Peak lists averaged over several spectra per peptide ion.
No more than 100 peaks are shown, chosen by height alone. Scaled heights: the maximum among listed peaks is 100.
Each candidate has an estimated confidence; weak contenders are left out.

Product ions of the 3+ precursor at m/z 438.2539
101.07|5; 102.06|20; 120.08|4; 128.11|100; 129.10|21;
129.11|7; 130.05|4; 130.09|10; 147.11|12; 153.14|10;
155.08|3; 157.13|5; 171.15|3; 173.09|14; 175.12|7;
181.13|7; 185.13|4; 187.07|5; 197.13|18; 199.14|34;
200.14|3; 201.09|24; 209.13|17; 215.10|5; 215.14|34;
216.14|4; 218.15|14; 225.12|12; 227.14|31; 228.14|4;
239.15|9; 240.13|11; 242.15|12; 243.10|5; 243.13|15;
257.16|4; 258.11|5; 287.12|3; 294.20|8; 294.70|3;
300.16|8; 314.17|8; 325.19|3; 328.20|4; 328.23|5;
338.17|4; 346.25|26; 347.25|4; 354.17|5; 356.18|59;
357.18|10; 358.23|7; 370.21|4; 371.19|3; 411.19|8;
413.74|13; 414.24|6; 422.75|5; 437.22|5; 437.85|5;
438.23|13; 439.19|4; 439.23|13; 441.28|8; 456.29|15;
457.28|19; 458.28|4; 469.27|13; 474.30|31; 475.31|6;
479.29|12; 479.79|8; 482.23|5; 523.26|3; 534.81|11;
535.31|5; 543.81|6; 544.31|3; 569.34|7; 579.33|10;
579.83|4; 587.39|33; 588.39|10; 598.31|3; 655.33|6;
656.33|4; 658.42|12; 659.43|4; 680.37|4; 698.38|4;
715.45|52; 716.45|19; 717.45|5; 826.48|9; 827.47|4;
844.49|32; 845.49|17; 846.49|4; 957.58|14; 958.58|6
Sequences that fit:
  (+42.01)-LAELEGALQKAK (99%)
Cleavages seen: 11 of 11
Explained peaks:
147.11: y1
218.15: y2
346.25: y3
474.30: y4
587.39: y5
294.20: y5++
658.42: y6
715.45: y7
358.23: y7++
844.49: y8
422.75: y8++
957.58: y9
479.29: y9++
543.81: y10++
579.33: y11++
227.14: b2
356.18: b3
469.27: b4
598.31: b5
655.33: b6
129.10: y1-H2O
130.09: y1-NH3
200.14: y2-H2O
328.23: y3-H2O
456.29: y4-H2O
457.28: y4-NH3
826.48: y8-H2O
413.74: y8-H2O++
534.81: y10-H2O++
209.13: b2-H2O
338.17: b3-H2O
128.11: a1
199.14: a2
157.13: AL-CO internal
173.09: AE-CO internal
185.13: AL internal
187.07: EG internal
201.09: AE internal
215.14: EL-CO internal
225.12: EL-H2O internal
242.15: LQ internal
243.13: EL internal
257.16: QK internal
258.11: EGA internal
300.16: LEG internal
314.17: AEL internal
328.20: QKA internal
370.21: GALQ internal
371.19: LEGA internal
441.28: ALQK internal
101.07: imm. Q
102.06: imm. E
129.11: a1 isotope
216.14: EL-CO internal isotope
228.14: b2 isotope
294.70: y5++ isotope
347.25: y3 isotope
357.18: b3 isotope
414.24: y8-H2O++ isotope
458.28: y4-NH3 isotope
475.31: y4 isotope
479.79: y9++ isotope
535.31: y10-H2O++ isotope
544.31: y10++ isotope
579.83: y11++ isotope
588.39: y5 isotope
656.33: b6 isotope
659.43: y6 isotope
716.45: y7 isotope
717.45: y7 2nd isotope
827.47: y8-H2O isotope
845.49: y8 isotope
846.49: y8 2nd isotope
958.58: y9 isotope

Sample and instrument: The sample is from Homo sapiens. The peptide ions were fragmented by HCD.